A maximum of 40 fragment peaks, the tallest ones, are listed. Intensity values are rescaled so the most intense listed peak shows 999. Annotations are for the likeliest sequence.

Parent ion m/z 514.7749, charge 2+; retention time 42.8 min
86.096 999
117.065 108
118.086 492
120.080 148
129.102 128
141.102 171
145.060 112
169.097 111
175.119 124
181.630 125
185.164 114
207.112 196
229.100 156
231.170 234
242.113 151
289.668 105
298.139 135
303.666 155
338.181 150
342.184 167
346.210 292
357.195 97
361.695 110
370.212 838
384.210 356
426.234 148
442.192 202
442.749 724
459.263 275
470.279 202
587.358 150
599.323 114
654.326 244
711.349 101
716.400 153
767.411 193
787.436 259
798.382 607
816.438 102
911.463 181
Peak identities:
118.086 → y1
231.170 → y2
459.263 → y4
587.358 → y5
716.400 → y6
787.436 → y7
442.749 → y8 2+
145.060 → b2
242.113 → b3
442.192 → b5
798.382 → b8
911.463 → b9
117.065 → a2
141.102 → internal-PA-CO
169.097 → internal-PA
229.100 → internal-PM
298.139 → internal-PAE
342.184 → internal-PMI
357.195 → internal-KPM
426.234 → internal-PAEK
470.279 → internal-KPMI
654.326 → internal-PAEKPM
86.096 → imm L/I
Potential peptides: {"SGPAEKPMIV": 0.99}
Modifications: none
Chemical formula: C45H77N11O14S
Monoisotopic mass: 1027.5372 Da
Matched intensity: 64%
Bonds covered: 7 of 9
Observed mass: 1027.535 Da
Termini: one end was not made by the enzyme
Order taken from the database: S1-G2, P7-M8

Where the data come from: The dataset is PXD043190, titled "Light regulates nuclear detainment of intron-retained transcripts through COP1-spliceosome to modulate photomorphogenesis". Organism(s): Arabidopsis thaliana. Sample conditions: genotype: DCS3 overexpression (HA tag); treatment: immunoprecipitation bait DCS3 (HA tag). Proteins were digested with trypsin. Run on Orbitrap Fusion, fragmented with HCD.